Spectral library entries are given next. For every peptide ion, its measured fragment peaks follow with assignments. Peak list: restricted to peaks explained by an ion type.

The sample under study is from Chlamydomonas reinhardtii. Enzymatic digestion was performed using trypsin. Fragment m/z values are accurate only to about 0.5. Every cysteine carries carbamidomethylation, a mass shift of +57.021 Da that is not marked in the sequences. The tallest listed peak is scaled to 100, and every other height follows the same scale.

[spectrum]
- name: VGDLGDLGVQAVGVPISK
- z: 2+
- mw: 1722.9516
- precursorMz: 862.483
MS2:
444.36 | 100 <y(4)> / 445.34 | 12 <y(4) M+1> / 539.32 | 6 <b(6)-H2O> / 543.35 | 6 <y(5)> / 557.28 | 7 <b(6)> / 600.45 | 52 <y(6)>
601.39 | 12 <y(6) M+1> / 652.36 | 6 <b(7)-H2O> / 670.41 | 13 <b(7)> / 699.53 | 19 <y(7)> / 726.91 | 23 <y(15)^2+> / 727.52 | 24 <b(8)>
770.55 | 18 <y(8)> / 771.50 | 7 <y(8) M+1> / 808.53 | 9 <b(9)-H2O> / 826.47 | 21 <b(9)> / 827.38 | 6 <b(9) M+1> / 853.56 | 6 <p-H2O^2+>
881.65 | 8 <y(9)-NH3> / 898.60 | 29 <y(9)> / 899.72 | 11 <y(9) M+1> / 954.61 | 12 <b(10)> / 997.70 | 14 <y(10)> / 998.68 | 5 <y(10) M+1>
1007.61 | 7 <b(11)-H2O> / 1025.64 | 15 <b(11)> / 1026.63 | 6 <b(11) M+1> / 1054.74 | 45 <y(11)> / 1055.72 | 18 <y(11) M+1> / 1106.64 | 9 <b(12)-H2O>
1124.67 | 29 <b(12)> / 1125.62 | 14 <b(12) M+1> / 1167.84 | 16 <y(12)> / 1168.85 | 8 <y(12) M+1> / 1181.69 | 9 <b(13)> / 1262.76 | 20 <b(14)-H2O>
1280.79 | 86 <b(14)> / 1281.77 | 44 <b(14) M+1> / 1339.91 | 14 <y(14)> / 1340.83 | 7 <y(14) M+1> / 1490.89 | 9 <b(16)>
Confidence: high, 99%

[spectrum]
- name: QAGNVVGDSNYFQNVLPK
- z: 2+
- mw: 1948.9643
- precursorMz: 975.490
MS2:
453.24 | 39 <b(5)-NH3> / 570.38 | 11 <y(5)> / 698.46 | 14 <y(6)> / 845.64 | 33 <y(7)> / 966.61 | 45 <p-H2O^2+> / 1008.77 | 20 <y(8)>
1088.59 | 17 <b(11)-NH3> / 1122.59 | 14 <y(9)> / 1209.73 | 31 <y(10)> / 1210.75 | 21 <y(10) M+1> / 1324.82 | 13 <y(11)> / 1381.82 | 100 <y(12)>
1382.82 | 53 <y(12) M+1> / 1480.83 | 46 <y(13)> / 1481.79 | 29 <y(13) M+1> / 1576.82 | 24 <b(15)-NH3> / 1577.90 | 12 <b(15)-NH3 M+1> / 1688.94 | 11 <b(16)-H2O>
1689.96 | 18 <b(16)-NH3> / 1706.96 | 19 <b(16)>
Confidence: high, 99%

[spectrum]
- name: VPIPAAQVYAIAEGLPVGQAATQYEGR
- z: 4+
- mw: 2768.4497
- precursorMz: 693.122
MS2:
524.33 | 17 <y(4)> / 525.26 | 5 <y(4) M+1> / 562.63 | 64 <b(11)^2+> / 598.11 | 85 <b(12)^2+> / 639.07 | 100 <y(12)^2+> / 652.40 | 9 <y(5)>
662.61 | 58 <b(13)^2+> / 682.08 | 18 <b(14)-H2O^2+> / 715.07 | 16 <y(14)-H2O^2+> / 724.11 | 65 <y(14)^2+> / 747.66 | 43 <b(15)^2+> / 753.44 | 18 <y(6)>
754.35 | 10 <y(6) M+1> / 776.57 | 7 <b(8)> / 788.71 | 43 <y(15)^2+> / 824.24 | 45 <y(16)^2+ or y(7)> / 880.81 | 9 <y(17)^2+> / 895.58 | 6 <y(8)>
939.65 | 5 <b(9)> / 1010.65 | 24 <b(10)> / 1123.74 | 23 <b(11) or b(23)^2+>
Confidence: high, 99%

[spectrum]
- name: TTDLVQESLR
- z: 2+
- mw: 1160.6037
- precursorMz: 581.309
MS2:
203.05 | 4 <b(2)> / 288.20 | 2 <y(2)> / 300.06 | 2 <b(3)-H2O> / 318.03 | 7 <b(3)> / 375.21 | 7 <y(3)> / 376.27 | 2 <y(3) M+1>
403.26 | 5 <a(4)> / 413.20 | 3 <b(4)-H2O> / 431.15 | 9 <b(4)> / 432.18 | 2 <b(4) M+1> / 480.19 | 3 <y(8)^2+> / 502.28 | 4 <a(5)>
504.25 | 11 <y(4)> / 505.18 | 4 <y(4) M+1> / 512.29 | 7 <b(5)-H2O> / 513.28 | 2 <b(5)-H2O M+1> / 530.26 | 14 <b(5)> / 531.18 | 5 <b(5) M+1>
572.17 | 100 <p-H2O^2+> / 632.29 | 36 <y(5)> / 633.35 | 11 <y(5) M+1> / 640.30 | 2 <b(6)-H2O> / 658.29 | 5 <b(6)> / 731.40 | 20 <y(6)>
732.35 | 7 <y(6) M+1> / 787.38 | 3 <b(7)> / 844.44 | 5 <y(7)> / 845.52 | 3 <y(7) M+1> / 959.45 | 21 <y(8)> / 960.46 | 12 <y(8) M+1>
987.45 | 2 <b(9)>
Confidence: high, 99%